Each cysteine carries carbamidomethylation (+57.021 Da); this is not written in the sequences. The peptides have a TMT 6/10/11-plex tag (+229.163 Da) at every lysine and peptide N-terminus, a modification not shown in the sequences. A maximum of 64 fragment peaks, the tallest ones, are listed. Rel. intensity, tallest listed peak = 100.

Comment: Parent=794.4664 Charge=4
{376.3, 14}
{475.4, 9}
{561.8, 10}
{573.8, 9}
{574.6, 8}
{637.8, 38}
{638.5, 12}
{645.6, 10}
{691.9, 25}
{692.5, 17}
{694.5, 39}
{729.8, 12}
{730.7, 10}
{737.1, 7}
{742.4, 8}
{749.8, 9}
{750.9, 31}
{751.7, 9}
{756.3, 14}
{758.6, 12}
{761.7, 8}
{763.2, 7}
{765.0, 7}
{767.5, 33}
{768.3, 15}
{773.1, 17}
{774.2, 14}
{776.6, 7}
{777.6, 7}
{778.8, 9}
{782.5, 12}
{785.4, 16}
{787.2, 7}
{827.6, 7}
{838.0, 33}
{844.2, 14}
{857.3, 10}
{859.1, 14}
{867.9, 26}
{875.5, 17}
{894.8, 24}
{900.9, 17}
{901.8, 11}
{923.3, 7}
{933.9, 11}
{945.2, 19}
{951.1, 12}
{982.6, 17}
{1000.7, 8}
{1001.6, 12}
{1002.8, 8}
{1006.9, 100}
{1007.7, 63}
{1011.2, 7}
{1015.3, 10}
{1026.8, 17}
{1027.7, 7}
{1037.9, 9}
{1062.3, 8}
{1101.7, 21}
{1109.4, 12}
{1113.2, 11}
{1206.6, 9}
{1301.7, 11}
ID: IEKEGMQLISEKPETEAVVK
Confidence in the match: 0.99
Elemental formula: C130[13C]16H248N28[15N]4O42S
Mass error: -0.9 ppm
Cleavages seen: 13 of 19
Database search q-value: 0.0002
From protein: Spectrin beta chain, non-erythrocytic 1 (SPTBN1, Q01082)
Observed mass: 3173.836 Da
Residues whose order the peaks leave open: E2-E4, G5-M6, S10-E11, P13-E14, T15-E16
Peak annotations:
- 694.5: b8^2+
- 637.8: b7^2+
- 838.0: y11^2+
- 767.5: b14^3+
- 750.9: b9^2+
- 894.8: y12^2+
- 1101.7: y8
- 945.2: y19^3+
- 875.5: y6
- 859.1: b11^2+
- 376.3: y1
- 1109.4: y16^2+
- 951.1: y13^2+
- 1301.7: b17^2+
- 1015.3: y14^2+
- 645.6: y4
- 573.8: b6^2+
- 475.4: y2
- 1037.9: b12^2+
- 574.6: y3

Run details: The sample was taken from Homo sapiens. The protease here was trypsin. Which instrument and fragmentation? Orbitrap Fusion Lumos and CID. Expect fragment mass errors of up to 0.5 m/z.